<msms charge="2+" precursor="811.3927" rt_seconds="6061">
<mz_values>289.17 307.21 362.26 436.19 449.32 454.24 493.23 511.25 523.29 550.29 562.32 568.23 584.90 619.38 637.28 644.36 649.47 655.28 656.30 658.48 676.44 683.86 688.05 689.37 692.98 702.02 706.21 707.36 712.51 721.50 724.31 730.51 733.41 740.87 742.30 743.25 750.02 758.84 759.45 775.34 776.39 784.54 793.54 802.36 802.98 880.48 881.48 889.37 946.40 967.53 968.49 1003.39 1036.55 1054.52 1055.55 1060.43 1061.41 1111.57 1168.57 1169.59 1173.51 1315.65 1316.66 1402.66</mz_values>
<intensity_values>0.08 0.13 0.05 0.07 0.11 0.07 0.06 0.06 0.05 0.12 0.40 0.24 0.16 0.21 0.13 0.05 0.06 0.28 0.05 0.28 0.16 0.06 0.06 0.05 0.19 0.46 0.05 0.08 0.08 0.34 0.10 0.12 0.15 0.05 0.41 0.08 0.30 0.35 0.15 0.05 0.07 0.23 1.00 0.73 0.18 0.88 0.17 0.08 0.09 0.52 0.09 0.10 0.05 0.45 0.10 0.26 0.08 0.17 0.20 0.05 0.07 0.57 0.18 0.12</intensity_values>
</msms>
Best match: [TMTpro]-GSLGGGFSSGGFSGGS
Posterior probability: 0.99
Elemental formula: C63[13C]7H105N17[15N]2O25; Theoretical neutral mass: 1620.7705 Da; Share of listed intensity explained: 66%; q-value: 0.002; Protein: Keratin, type I cytoskeletal 10 (KRT10, P13645); Location: 41-56; Precursor neutral mass: 1620.771 Da
Peak assignments: 880.48 [b7]; 802.36 [precursor-H2O^2+]; 1315.65 [b12]; 967.53 [b8]; 1054.52 [b9]; 742.30 [y9]; 562.32 [b3]; 658.48 [b5-H2O]; 655.28 [y8]; 1060.43 [y13]; 568.23 [y7]; 619.38 [b4]; 1168.57 [b11]; 1316.66 [b12 isotope]; 1111.57 [b10]; 881.48 [b7 isotope]; 676.44 [b5]; 733.41 [b6]; 307.21 [y4]; 637.28 [y8-H2O]; 1402.66 [b13]; 550.29 [y7-H2O]; 449.32 [b2]; 724.31 [y9-H2O]; 1055.55 [b9 isotope]; 1003.39 [y12]; 968.49 [b8 isotope]; 946.40 [y11]; 743.25 [y9 isotope]; 1061.41 [y13 isotope]; 289.17 [y4-H2O]; 889.37 [y10]; 436.19 [y5-H2O]; 1173.51 [y14]; 454.24 [y5]; 493.23 [y6-H2O]; 511.25 [y6]; 1169.59 [b11 isotope]; 362.26 [b1]; 1036.55 [b9-H2O]; 656.30 [y8 isotope]

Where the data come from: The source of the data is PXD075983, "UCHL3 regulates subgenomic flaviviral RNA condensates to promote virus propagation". The sample derives from Homo sapiens. Recorded for this sample: strain: HEK293; material: streptavidin pulldown of cell lysate; extract: biotinylated proteins (BASU proximity labelling, streptavidin enrichment); mixed conditions: ZIKV sfRNA-BoxB or control RNA motif, Zika virus or mock infection. The protease here was trypsin. The instrument was Q Exactive HF, and the fragmentation method was CID. The fragment scans are low resolution (about ±0.5 m/z).